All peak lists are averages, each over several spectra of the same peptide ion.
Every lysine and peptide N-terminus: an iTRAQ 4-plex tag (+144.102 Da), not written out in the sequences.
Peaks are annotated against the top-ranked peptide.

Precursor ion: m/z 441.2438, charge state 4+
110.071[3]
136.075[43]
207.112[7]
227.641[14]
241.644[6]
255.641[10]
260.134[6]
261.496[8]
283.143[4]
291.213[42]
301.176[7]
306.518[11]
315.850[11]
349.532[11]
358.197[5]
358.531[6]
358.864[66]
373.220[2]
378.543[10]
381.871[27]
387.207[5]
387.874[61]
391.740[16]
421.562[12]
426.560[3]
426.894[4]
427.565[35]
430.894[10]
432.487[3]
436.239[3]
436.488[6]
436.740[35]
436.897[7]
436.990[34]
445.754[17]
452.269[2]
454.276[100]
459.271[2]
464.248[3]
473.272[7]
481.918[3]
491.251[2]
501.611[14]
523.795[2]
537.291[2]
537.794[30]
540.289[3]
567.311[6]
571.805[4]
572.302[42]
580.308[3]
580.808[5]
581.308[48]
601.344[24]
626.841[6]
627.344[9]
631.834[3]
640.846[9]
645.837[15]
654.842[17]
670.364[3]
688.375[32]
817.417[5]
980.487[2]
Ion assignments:
  110.07 H immonium
  136.08 Y immonium
  227.64 y2++
  255.64 b3++
  260.13 b1
  261.50 b4+++
  291.21 y1
  301.18 y3++
  315.85 b5+++
  358.86 b6+++
  373.22 b2
  387.87 b7+++
  391.74 b4++
  436.74 p-H2O++++
  436.90 b8+++
  436.99 p-NH3++++
  454.28 y2
  473.27 b5++
  491.25 b9+++
  501.61 y9+++
  537.79 b6++
  572.30 b7-H2O++
  581.31 b7++
  601.34 y3
  626.84 y7++
  627.34 y7++ iso1
  645.84 b8-H2O++
  654.84 b8++
  670.36 y4-H2O
  688.38 y4
  817.42 y5
  980.49 y6
Assignment: DIHKYESFYK, 99%
Formula: C75[13C]9H124N17[15N]3O21 | Theoretical neutral mass: 1760.9463 Da | Residues whose order the peaks leave open: none

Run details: Material from Plasmodium falciparum was analysed. How were the ions fragmented? By HCD.